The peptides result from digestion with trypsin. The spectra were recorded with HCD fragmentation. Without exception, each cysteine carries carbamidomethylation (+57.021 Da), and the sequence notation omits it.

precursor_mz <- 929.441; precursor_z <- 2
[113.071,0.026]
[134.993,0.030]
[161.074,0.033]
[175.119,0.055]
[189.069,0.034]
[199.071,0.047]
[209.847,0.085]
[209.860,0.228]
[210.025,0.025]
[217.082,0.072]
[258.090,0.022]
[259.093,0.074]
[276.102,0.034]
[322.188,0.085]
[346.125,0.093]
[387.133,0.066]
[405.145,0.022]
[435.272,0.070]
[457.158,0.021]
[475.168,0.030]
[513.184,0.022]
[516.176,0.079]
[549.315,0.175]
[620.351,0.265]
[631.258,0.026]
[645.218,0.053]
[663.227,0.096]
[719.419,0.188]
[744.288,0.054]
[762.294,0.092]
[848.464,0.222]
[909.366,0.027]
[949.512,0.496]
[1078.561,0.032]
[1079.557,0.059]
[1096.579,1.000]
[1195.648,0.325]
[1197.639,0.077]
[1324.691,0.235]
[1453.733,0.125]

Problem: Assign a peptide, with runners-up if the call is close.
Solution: GMSEEEVFTEVANLFR [99%]

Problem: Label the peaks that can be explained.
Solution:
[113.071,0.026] [?]
[134.993,0.030] [?]
[161.074,0.033] [a2]
[175.119,0.055] [y1]
[189.069,0.034] [b2]
[199.071,0.047] [int SE-H2O]
[209.847,0.085] [?]
[209.860,0.228] [?]
[210.025,0.025] [?]
[217.082,0.072] [int SE]
[258.090,0.022] [b3-H2O]
[259.093,0.074] [int EE]
[276.102,0.034] [b3]
[322.188,0.085] [y2]
[346.125,0.093] [int SEE]
[387.133,0.066] [b4-H2O]
[405.145,0.022] [b4]
[435.272,0.070] [y3]
[457.158,0.021] [?]
[475.168,0.030] [int SEEE]
[513.184,0.022] [?]
[516.176,0.079] [b5-H2O]
[549.315,0.175] [y4]
[620.351,0.265] [y5]
[631.258,0.026] [?]
[645.218,0.053] [b6-H2O]
[663.227,0.096] [b6]
[719.419,0.188] [y6]
[744.288,0.054] [b7-H2O]
[762.294,0.092] [b7]
[848.464,0.222] [y7]
[909.366,0.027] [b8]
[949.512,0.496] [y8]
[1078.561,0.032] [y9-H2O]
[1079.557,0.059] [y9-NH3]
[1096.579,1.000] [y9]
[1195.648,0.325] [y10]
[1197.639,0.077] [?]
[1324.691,0.235] [y11]
[1453.733,0.125] [y12]

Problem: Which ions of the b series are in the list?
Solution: b2, b3, b4, b6, b7 and b8.

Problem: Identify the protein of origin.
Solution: Paired amphipathic helix protein Sin3b (SIN3B, O75182), residues 207 to 222.

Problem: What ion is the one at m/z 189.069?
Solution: The peak at m/z 189.069 is assigned to b2, which represents the first 2 residues (GM), charge 1+.

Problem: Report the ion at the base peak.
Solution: What appears at m/z 1096.579 is y9, namely the last 9 residues (FTEVANLFR), charge 1+.